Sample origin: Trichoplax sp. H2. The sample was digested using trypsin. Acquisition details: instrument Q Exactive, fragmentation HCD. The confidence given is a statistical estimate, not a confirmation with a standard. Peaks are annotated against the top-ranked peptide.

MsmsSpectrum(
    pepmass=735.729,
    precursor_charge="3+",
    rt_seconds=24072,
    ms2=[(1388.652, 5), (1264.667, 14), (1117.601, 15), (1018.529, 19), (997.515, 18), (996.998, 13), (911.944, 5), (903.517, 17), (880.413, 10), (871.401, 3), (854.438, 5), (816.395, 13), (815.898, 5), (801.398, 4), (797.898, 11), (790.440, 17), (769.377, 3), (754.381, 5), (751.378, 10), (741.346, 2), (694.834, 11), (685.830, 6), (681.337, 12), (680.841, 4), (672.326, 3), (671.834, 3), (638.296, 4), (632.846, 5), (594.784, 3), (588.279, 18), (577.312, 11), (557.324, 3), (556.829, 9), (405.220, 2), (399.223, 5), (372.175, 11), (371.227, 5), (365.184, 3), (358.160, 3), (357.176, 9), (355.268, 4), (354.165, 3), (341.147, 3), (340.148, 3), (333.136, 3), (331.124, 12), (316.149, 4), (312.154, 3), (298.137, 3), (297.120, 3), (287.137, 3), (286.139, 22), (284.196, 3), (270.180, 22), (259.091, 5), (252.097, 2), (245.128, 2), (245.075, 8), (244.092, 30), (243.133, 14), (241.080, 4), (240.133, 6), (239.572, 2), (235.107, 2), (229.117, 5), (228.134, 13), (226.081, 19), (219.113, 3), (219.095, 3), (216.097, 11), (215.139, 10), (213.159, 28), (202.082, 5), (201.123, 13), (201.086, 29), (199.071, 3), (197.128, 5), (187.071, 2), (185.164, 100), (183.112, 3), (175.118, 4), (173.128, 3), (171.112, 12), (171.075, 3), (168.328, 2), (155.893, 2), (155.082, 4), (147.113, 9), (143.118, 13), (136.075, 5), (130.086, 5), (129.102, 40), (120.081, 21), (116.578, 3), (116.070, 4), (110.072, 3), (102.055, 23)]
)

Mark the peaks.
{"imm E": 102.06, "imm F": 120.08, "y1-H2O": 129.10, "y1-NH3": 130.09, "y1": 147.11, "a2": 185.16, "b2": 213.16, "b3": 270.18, "internal IGL": 284.20, "internal GLD": 286.14, "internal DIS-H2O": 298.14, "internal DIS": 316.15, "internal SNE": 331.12, "internal IGLD": 399.22, "y4": 577.31, "y10^2": 632.85, "y12^2": 754.38, "y6": 790.44, "y13^2": 797.90, "y14^2": 854.44, "y7": 903.52, "y15^2": 911.94, "y17^2": 997.00, "y8": 1018.53, "y9": 1117.60, "y10": 1264.67}

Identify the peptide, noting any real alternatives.
VIGLDISNEFVDIGRPFWK (very strong)

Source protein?
Caffeoyl-CoA O-methyltransferase (TRIADDRAFT_33799, B3SD94, Trichoplax adhaerens), residues 85 to 103; the same sequence is also encoded elsewhere (other genes: 1).